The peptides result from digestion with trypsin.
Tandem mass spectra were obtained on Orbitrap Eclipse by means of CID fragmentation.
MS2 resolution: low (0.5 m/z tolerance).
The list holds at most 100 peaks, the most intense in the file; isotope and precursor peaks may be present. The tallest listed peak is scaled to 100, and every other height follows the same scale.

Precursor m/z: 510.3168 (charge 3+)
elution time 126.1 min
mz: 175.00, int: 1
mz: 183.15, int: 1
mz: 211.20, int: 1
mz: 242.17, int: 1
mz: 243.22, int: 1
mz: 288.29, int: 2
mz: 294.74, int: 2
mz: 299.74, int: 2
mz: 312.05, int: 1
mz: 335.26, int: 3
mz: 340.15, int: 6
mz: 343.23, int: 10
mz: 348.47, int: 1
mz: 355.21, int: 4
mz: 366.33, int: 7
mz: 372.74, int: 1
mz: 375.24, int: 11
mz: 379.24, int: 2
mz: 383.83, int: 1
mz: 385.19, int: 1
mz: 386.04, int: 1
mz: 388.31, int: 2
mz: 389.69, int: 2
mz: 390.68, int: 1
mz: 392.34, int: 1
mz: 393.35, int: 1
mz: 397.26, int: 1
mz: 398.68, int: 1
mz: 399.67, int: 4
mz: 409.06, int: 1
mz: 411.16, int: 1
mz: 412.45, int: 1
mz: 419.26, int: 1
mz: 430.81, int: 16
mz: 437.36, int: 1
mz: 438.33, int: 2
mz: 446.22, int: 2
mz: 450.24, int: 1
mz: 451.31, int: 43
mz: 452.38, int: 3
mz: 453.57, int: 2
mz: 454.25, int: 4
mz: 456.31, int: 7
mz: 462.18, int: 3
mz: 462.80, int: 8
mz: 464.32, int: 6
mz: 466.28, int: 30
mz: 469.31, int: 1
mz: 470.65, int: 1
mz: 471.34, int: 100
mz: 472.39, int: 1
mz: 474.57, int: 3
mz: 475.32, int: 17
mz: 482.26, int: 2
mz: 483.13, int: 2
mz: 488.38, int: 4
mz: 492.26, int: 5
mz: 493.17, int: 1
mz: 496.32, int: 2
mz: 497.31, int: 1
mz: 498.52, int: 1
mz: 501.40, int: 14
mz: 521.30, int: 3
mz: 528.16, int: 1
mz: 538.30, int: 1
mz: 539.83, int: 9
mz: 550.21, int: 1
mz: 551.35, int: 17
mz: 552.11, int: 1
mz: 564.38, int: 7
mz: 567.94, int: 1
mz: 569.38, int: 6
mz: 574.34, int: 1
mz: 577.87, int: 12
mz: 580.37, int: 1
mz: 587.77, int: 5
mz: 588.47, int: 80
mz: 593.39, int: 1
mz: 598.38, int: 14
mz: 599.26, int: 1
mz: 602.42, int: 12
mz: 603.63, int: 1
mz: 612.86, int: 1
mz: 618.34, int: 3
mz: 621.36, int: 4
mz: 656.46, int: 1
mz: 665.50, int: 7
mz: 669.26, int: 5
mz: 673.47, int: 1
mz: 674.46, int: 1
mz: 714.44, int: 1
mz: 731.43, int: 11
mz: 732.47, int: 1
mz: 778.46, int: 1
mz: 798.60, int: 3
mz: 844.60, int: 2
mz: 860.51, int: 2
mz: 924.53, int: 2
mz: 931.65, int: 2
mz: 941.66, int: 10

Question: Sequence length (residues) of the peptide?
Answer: Residue count: 11.

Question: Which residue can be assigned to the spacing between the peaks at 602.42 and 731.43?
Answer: The observed gap, 129.01, agrees with the residue mass of glutamate (E), 129.04.

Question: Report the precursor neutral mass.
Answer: 1527.929 Da, obtained as 3 × (m/z − 1.00728).

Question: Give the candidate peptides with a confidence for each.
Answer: [TMTpro]-GIIPLENLSIR [secure, 99%]

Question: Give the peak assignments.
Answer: {"288.29": "y2", "375.24": "y3", "488.38": "y4", "602.42": "y5", "731.43": "y6", "366.33": "y6^2+", "844.60": "y7", "941.66": "y8", "471.34": "y8^2+", "475.32": "b2", "588.47": "b3", "343.23": "b4^2+", "798.60": "b5", "464.32": "b6^2+", "521.30": "b7^2+", "577.87": "b8^2+", "621.36": "b9^2+", "732.47": "y6 iso1"}

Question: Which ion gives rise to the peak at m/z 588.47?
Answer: m/z 588.47 is identified as b3, representing the first 3 residues (GII), charge 1+.

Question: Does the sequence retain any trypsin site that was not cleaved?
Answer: The peptide contains none.